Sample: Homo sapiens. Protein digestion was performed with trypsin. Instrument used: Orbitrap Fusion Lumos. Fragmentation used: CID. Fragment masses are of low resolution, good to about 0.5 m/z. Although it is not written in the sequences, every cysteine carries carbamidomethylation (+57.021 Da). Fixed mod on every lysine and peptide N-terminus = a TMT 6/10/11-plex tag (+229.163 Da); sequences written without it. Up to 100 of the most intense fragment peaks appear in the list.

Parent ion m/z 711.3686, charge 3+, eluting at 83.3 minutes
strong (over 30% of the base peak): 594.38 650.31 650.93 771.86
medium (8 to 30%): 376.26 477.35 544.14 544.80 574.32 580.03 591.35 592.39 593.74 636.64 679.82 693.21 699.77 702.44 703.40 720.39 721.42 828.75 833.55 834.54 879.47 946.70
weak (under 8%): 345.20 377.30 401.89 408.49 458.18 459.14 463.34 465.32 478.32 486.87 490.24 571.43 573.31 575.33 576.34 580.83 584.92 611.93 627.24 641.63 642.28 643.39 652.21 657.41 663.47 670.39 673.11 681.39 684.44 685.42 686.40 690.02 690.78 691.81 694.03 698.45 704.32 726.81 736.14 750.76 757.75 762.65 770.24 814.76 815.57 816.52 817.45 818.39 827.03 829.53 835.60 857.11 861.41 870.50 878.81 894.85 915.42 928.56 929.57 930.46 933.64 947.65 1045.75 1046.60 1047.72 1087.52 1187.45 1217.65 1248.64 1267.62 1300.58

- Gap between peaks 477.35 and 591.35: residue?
  Difference 114.00, in line with asparagine (N) (residue mass 114.04).

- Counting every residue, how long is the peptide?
  The peptide is 14 residues long.

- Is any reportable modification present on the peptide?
  No, none to report.

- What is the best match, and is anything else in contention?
  DCHCLGDVLIENTK 99%

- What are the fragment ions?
  345.20 b1; 376.26 y1; 377.30 y1+i; 458.18 b5²⁺; 477.35 y2; 478.32 y2+i; 486.87 b6²⁺; 544.14 b7²⁺; 573.31 y3-H2O; 574.32 y3-NH3; 575.33 y3-NH3+i; 591.35 y3; 592.39 y3+i; 593.74 b8²⁺; 642.28 b3; 650.31 b9²⁺; 702.44 y4-H2O; 703.40 y4-NH3; 704.32 y4-NH3+i; 720.39 y4; 721.42 y4+i; 771.86 b11²⁺; 815.57 y5-H2O; 816.52 y5-NH3; 817.45 y5-NH3+i; 828.75 b12²⁺; 833.55 y5; 928.56 y6-H2O; 929.57 y6-NH3; 930.46 y6-NH3+i; 946.70 y6; 947.65 y6+i

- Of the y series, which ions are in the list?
  y1, y2, y3, y4, y5 and y6.

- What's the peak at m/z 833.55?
  The peak at m/z 833.55 belongs to y5, i.e. the last 5 residues (IENTK), charge 1+.

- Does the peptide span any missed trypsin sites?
  The peptide contains none.